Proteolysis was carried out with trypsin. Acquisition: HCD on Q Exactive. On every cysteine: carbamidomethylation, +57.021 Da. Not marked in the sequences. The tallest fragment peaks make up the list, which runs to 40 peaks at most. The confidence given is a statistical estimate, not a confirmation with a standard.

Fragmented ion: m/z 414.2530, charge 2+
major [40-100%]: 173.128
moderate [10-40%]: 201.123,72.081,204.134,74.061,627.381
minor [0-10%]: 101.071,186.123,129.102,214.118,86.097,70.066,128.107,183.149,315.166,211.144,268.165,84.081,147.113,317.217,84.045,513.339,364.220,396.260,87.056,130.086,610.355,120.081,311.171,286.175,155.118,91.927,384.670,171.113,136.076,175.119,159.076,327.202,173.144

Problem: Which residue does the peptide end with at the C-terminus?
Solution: The residue is lysine (K).

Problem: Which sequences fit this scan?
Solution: {"TVNVPLGK": 0.99}

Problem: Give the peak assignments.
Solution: {"70.066": "immonium P", "72.081": "immonium V", "74.061": "a1+", "84.081": "immonium K-NH3", "86.097": "immonium L/I", "87.056": "immonium N", "129.102": "y1-H2O+", "130.086": "y1-NH3+", "147.113": "y1+", "171.113": "int LG", "173.128": "a2+", "183.149": "int PL-CO", "186.123": "y2-H2O+", "201.123": "b2+", "204.134": "y2+", "211.144": "int PL", "214.118": "int VN", "268.165": "int PLG", "311.171": "int NVP", "315.166": "b3+", "317.217": "y3+", "396.260": "y4-H2O+", "513.339": "y5+", "610.355": "y6-NH3+", "627.381": "y6+"}

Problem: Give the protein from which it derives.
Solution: Phosphoglucosamine mutase (glmM, B5Y9E8, Coprothermobacter proteolyticus), residues 373 to 380.

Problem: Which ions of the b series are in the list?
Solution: b2 and b3.

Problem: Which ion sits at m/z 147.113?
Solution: The peak at m/z 147.113 is the ion y1+, which here means the last residue (K), charge 1+.

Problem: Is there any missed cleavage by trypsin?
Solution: None.